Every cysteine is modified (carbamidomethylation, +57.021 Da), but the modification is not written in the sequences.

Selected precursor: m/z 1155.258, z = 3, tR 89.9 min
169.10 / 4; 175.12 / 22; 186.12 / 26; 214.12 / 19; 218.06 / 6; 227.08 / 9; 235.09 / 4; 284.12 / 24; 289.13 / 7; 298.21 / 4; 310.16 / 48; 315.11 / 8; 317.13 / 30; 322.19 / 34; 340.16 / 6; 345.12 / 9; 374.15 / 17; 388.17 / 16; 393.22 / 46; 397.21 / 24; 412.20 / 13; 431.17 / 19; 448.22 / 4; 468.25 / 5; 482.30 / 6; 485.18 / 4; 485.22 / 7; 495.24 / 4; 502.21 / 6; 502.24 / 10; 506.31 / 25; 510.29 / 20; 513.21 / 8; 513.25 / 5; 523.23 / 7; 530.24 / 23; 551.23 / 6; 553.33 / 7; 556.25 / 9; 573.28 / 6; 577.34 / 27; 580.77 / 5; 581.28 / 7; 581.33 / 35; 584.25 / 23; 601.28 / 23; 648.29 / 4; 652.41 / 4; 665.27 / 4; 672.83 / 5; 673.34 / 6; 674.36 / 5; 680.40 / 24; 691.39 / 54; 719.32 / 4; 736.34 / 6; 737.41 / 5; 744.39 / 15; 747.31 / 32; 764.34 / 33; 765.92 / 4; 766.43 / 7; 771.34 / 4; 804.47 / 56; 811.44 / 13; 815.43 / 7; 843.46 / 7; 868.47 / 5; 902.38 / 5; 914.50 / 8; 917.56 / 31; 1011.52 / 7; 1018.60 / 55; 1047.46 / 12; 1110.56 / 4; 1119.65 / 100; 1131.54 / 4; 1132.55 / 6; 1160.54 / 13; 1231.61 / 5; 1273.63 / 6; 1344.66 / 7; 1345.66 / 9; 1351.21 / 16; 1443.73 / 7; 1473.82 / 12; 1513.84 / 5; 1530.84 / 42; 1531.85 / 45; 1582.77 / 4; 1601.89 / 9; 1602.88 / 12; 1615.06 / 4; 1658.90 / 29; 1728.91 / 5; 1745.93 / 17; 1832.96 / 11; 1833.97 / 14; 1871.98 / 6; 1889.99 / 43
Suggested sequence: NVCGVAYPGELLAVMGSSGAGK[Biotin]TTLLNALAFR
Conf.: 90%
Molecular formula: C152H247N41O45S3 | Cleavages seen: 28 of 31 | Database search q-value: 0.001 | Stretches of unproven order: N1-V2, P8-E10
Fragment ions: y(10) (1119.65); y(7) (804.47); y(9) (1018.60); y(6) (691.39); y(3) (393.22); y(12)+i (1531.85); y(17) (1889.99); y(12) (1530.84); int(PGELLA) (581.33); y(2) (322.19); b(7) (764.34); b(7)-17 (747.31); y(8) (917.56); int(VCG) (317.13); y(14) (1658.90); y(5) (577.34); a(2) (186.12); y(4) (506.31); int(PGEL) (397.21); int(PGE) (284.12); b(6)-17 (584.25); b(5) (530.24); b(6) (601.28); y(1) (175.12); int(PGELL) (510.29); b(4) (431.17); b(2) (214.12); b(3) (374.15); y(15) (1745.93); int(CGVA) (388.17); y(16)+i (1833.97); int(GK[Biotin]) (412.20); b(11) (1160.54); y(11) (1473.82); b(10) (1047.46); y(13)+i (1602.88); y(16) (1832.96); a(5) (502.24); y(13) (1601.89); b(13)+i (1345.66); b(5)-17 (513.21); b(13) (1344.66); b(14) (1443.73); y(12)(2+)+i (766.43); a(7) (736.34); b(12) (1273.63); int(CG) (218.06); a(6) (573.28); a(11) (1132.55); y(17)-18 (1871.98); y(15)-17 (1728.91); y(6)-17 (674.36); int(GK[Biotin]T) (513.25); y(11)(2+) (737.41); int(LLA) (298.21); y(12)(2+) (765.92); int(GK[Biotin]T-18) (495.24)

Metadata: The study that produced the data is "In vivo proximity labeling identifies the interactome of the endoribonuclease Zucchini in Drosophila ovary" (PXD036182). Taxon: Drosophila melanogaster. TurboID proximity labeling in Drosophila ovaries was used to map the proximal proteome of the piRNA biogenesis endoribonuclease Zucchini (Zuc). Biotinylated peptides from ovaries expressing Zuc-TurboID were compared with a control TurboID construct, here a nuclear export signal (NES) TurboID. Protease for the digest: trypsin. Spectra were recorded on Orbitrap Eclipse using HCD fragmentation.